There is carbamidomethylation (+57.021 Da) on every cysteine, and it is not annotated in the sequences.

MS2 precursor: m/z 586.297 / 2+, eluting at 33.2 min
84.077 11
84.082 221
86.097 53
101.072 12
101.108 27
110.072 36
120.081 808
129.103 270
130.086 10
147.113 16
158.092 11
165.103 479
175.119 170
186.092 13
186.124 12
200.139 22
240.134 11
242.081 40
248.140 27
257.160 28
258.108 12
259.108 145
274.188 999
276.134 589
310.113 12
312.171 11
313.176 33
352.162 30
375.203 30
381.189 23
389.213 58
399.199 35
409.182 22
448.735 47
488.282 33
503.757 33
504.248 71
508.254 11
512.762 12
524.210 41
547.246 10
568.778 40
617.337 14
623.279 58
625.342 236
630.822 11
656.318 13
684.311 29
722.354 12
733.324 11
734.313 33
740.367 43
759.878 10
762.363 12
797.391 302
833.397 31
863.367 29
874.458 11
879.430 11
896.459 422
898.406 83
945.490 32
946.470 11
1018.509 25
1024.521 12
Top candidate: FQVGDHVDVR
Confidence: 99%
Next best: -
Mods: none; Calculated mass: 1170.5782 Da; Explained intensity: 73%; Cleavages seen: 9 of 9; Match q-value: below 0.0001; Neutral mass: 1170.579 Da
Matched peaks: {"175.119": "y1", "274.188": "y2", "389.213": "y3", "488.282": "y4", "625.342": "y5", "313.176": "y5²⁺", "740.367": "y6", "797.391": "y7", "399.199": "y7²⁺", "896.459": "y8", "448.735": "y8²⁺", "1024.521": "y9", "512.762": "y9²⁺", "276.134": "b2", "375.203": "b3", "547.246": "b5", "684.311": "b6", "898.406": "b8", "158.092": "y1-NH3", "257.160": "y2-NH3", "722.354": "y6-H2O", "879.430": "y8-NH3", "503.757": "y9-H2O²⁺", "504.248": "y9-NH3²⁺", "259.108": "b2-NH3", "248.140": "a2", "656.318": "a6", "310.113": "internal GDH", "352.162": "internal DHV", "409.182": "internal VGDH", "101.072": "immonium Q", "110.072": "immonium H", "120.081": "immonium F"}

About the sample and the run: The sample originates from Paracoccus denitrificans PD1222. Mid-exponential cells in minimal medium with succinate or glycolate; SDS lysis with heat and sonication, TCEP reduction, iodoacetamide alkylation, SP3 cleanup, trypsin digestion, C18 desalting; LC-MS/MS on Q Exactive. Recorded for this sample: strain: PD1222; material: cells; time: mid-exponential phase; extract: SDS lysate, tryptic peptides (SP3). Digested with trypsin. Spectrometer: Q Exactive.